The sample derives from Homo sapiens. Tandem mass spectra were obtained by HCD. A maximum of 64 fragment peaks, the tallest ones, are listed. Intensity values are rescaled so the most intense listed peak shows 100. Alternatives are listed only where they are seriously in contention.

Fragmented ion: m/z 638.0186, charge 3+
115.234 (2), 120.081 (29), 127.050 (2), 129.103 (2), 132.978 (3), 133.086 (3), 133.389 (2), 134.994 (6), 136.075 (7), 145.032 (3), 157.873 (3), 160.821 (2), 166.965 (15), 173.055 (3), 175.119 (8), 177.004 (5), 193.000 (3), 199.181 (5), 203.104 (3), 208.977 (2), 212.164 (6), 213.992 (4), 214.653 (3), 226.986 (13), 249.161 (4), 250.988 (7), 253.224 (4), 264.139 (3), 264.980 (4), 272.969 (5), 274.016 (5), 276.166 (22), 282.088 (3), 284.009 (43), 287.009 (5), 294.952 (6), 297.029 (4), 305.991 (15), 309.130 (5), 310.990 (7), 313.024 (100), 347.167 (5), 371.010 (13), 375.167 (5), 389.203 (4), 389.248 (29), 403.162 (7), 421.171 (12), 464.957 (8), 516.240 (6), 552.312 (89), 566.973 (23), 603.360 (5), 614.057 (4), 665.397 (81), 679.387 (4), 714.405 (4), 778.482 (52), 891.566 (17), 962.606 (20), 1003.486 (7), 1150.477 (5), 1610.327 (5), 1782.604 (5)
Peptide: GDFTLTESVAILLYLTR (99%)
Formula: C88H142N20O27
Monoisotopic mass: 1911.0353 Da
Explained intensity: 49%
Backbone bonds with an ion: 10 of 16
Assignments:
- immonium F, 120.081
- immonium Y, 136.075
- b2, 173.055
- y1, 175.119
- y2, 276.166
- y3, 389.248
- b4-18, 403.162
- b4, 421.171
- b5-18, 516.240
- y4, 552.312
- y5, 665.397
- y6, 778.482
- y7, 891.566
- y8, 962.606